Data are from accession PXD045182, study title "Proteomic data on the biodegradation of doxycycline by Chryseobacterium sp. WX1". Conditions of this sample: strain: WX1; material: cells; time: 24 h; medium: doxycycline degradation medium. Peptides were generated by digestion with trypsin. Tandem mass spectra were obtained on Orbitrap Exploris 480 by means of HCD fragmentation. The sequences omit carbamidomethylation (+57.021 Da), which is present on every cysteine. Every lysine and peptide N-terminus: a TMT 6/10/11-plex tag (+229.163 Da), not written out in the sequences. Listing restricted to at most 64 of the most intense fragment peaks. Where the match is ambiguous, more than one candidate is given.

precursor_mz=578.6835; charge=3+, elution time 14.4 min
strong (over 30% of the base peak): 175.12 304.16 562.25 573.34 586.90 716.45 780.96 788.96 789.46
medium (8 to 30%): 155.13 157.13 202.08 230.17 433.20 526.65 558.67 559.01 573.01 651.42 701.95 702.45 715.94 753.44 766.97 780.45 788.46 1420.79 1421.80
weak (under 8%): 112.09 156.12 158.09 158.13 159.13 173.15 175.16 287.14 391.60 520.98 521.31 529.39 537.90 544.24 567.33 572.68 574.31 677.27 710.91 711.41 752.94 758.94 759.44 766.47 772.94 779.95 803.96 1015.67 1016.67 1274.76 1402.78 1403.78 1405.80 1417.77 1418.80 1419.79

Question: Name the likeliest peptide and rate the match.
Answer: KLKDEEER - near certain

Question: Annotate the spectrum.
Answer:
y(1): 175.12
y(2): 304.16
y(3): 433.20
y(4): 562.25
y(5): 677.27
y(7)++: 574.31
b(3)++: 529.39
b(4)++: 586.90
b(5)++: 651.42
b(6)++: 715.94
y(1)-NH3: 158.09
y(2)-NH3: 287.14
y(4)-H2O: 544.24
precursor-H2O+++: 572.68
precursor-NH3+++: 573.01
imm. R-NH3: 112.09
whole tag: 230.17
precursor-NH3+++ iso1: 573.34
b(6)++ iso1: 716.45

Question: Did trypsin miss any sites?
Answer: 2; cleavage was missed after K1 and K3.

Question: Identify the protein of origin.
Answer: ATP-dependent Clp protease ATP-binding subunit (EG352_15105, A0AAD1DXE3, Chryseobacterium indologenes), residues 463 to 470; number of other genes with the same peptide: 4.

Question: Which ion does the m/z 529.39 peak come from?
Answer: m/z 529.39 is due to b(3)++, that is, the first 3 residues (KLK), charge 2+.

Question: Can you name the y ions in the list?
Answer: y1, y2, y3, y4, y5 and y7.